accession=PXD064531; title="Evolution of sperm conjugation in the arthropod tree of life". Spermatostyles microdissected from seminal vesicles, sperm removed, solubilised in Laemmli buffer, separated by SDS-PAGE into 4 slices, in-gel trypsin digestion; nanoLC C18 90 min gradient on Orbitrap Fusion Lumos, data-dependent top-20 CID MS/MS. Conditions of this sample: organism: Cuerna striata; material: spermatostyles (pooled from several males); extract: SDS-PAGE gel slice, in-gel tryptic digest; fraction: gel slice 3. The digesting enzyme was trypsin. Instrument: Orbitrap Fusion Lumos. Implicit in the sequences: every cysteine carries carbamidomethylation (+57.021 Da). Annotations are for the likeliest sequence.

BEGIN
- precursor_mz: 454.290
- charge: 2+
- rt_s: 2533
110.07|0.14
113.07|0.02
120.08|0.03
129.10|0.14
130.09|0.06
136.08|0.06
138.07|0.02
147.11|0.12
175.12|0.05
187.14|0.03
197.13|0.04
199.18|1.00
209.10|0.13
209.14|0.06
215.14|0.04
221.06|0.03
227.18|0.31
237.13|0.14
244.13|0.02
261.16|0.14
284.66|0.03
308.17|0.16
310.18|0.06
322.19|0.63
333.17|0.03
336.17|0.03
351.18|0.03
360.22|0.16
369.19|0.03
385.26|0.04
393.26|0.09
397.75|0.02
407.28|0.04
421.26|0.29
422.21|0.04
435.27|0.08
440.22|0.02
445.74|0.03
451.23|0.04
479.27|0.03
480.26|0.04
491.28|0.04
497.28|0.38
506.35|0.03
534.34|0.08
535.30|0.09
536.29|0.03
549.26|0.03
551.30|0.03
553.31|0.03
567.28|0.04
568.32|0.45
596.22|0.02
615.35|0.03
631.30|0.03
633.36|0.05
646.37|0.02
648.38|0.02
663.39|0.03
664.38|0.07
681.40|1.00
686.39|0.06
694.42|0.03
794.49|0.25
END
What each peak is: y1 +K (147.11) | y2 +N (261.16) | y3 +V (360.22) | y4 +H (497.28) | y5 +A (568.32) | y5++ (284.66) | y6 +I (681.40) | y7 +I (794.49) | y7++ (397.75) | b2 +II (227.18) | y1-H2O (129.10) | y1-NH3 (130.09) | y2-NH3 (244.13) | y4-H2O (479.27) | y4-NH3 (480.26) | y5-NH3 (551.30) | y6-NH3 (664.38) | a2 (199.18) | internal-AH (209.10) | internal-HV-CO (209.14) | internal-HV (237.13) | internal-AHV (308.17) | internal-IAH (322.19) | internal-HVN (351.18) | internal-IAHV (421.26) | internal-AHVN (422.21) | internal-IIAH (435.27) | immonium H (110.07)
Best match: IIIAHVNK 0.99
Chemical formula: C42H74N12O10
Intensity explained: 81%
Cleavages seen: 7 of 7
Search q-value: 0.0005
Observed mass: 906.565 Da